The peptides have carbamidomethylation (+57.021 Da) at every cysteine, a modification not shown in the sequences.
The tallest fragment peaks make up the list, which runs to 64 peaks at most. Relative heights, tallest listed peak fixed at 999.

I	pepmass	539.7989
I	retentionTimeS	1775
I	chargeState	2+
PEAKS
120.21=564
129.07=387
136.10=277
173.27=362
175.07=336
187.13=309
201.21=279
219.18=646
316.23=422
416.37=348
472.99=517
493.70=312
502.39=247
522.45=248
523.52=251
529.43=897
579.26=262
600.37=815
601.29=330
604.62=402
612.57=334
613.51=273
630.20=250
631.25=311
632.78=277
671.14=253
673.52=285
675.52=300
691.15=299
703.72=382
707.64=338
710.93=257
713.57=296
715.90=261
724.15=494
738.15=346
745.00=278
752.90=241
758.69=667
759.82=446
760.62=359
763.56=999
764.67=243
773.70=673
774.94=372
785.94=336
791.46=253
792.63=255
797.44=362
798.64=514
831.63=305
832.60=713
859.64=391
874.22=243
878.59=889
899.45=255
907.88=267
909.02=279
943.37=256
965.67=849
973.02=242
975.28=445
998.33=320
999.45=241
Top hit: LSDYAIQLR
Certainty: almost certain
Could also be: -
PTMs: none; Formula: C48H79N13O15; Theoretical neutral mass: 1077.5819 Da; Error: +1.3 ppm; Explained intensity: 29%; Bond coverage: 8 of 8; From protein: Small ribosomal subunit protein uS4 (rpsD, P57567); Stretches of unproven order: none
Ions assigned: y6 at 763.56; y4 at 529.43; y7 at 878.59; y8 at 965.67; y5 at 600.37; b3 at 316.23; a2 at 173.27; y3 at 416.37; y1 at 175.07; y5 13C at 601.29; b2 at 201.21; Imm-Y at 136.10; b7 at 791.46; y6 13C at 764.67

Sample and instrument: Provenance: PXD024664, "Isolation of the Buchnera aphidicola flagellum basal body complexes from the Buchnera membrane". The biological source of the sample is Buchnera aphidicola str. APS (Acyrthosiphon pisum). Sample details: strain: APS (symbiont of Acyrthosiphon pisum); material: Buchnera cells isolated from pea aphids; host: Acyrthosiphon pisum line LSR1, 4th instar. Protease used: trypsin. Instrument = Orbitrap Fusion. Fragments were measured at unit resolution, so match them within 0.5 m/z.